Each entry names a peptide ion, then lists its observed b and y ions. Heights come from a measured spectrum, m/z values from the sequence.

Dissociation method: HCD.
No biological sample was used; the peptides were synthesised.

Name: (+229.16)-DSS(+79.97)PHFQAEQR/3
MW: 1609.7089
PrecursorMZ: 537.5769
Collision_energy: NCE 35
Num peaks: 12
175.119 30 y1
303.178 39 y2
417.173 19 b5^2
432.229 9 b2
458.225 31 y7^2
503.257 27 y4
506.752 46 y8^2
554.737 5 b7^2
590.255 4 b8^2
631.316 49 y5
778.384 100 y6
915.443 10 y7

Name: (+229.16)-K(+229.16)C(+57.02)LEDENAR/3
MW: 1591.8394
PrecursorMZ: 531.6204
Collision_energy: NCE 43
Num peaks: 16
175.119 100 y1
246.156 12 y2
294.218 9 b1^2
360.199 15 y3
374.233 16 b2^2
430.775 14 b3^2
489.242 54 y4
495.296 22 b4^2
552.810 89 b5^2
604.269 19 y5
617.331 40 b6^2
674.353 38 b7^2
709.871 12 b8^2
733.311 11 y6
846.395 8 y7
1006.426 13 y8

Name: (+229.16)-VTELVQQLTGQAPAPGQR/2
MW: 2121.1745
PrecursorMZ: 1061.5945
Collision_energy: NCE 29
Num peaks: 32
175.119 19 y1
303.178 2 y2
329.239 61 b1
360.199 2 y3
430.286 23 b2
441.233 2 y9^2
457.252 66 y4
528.289 5 y5
559.329 66 b3
625.342 86 y6
672.413 79 b4
696.379 46 y7
771.481 100 b5
824.437 8 y8
881.459 47 y9
899.540 46 b6
982.506 58 y10
1027.599 50 b7
1095.591 45 y11
1140.683 41 b8
1223.649 49 y12
1241.730 31 b9
1298.752 10 b10
1351.708 91 y13
1426.810 39 b11
1450.776 54 y14
1497.847 56 b12
1563.860 34 y15
1665.937 23 b14
1692.903 17 y16
1793.950 56 y17
1948.070 7 b17

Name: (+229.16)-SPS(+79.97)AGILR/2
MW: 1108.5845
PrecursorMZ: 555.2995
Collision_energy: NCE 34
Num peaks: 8
175.119 100 y1
288.203 18 y2
317.202 71 b1
401.287 4 y3
458.309 11 y4
529.346 42 y5
709.312 5 b5
822.396 9 b6

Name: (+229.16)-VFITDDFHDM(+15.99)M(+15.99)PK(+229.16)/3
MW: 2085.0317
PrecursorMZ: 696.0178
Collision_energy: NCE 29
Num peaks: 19
329.239 17 b1
376.276 5 y1
441.717 3 y5^2
473.328 63 y2
476.307 6 b2
510.246 24 y6^2
583.780 87 y7^2
589.391 4 b3
602.814 26 b8^2
620.364 7 y3
641.294 14 y8^2
660.327 61 b9^2
733.845 41 b10^2
805.466 16 b5
807.362 23 b11^2
879.407 11 y12^2
882.426 23 y5
920.493 100 b6
1067.561 36 b7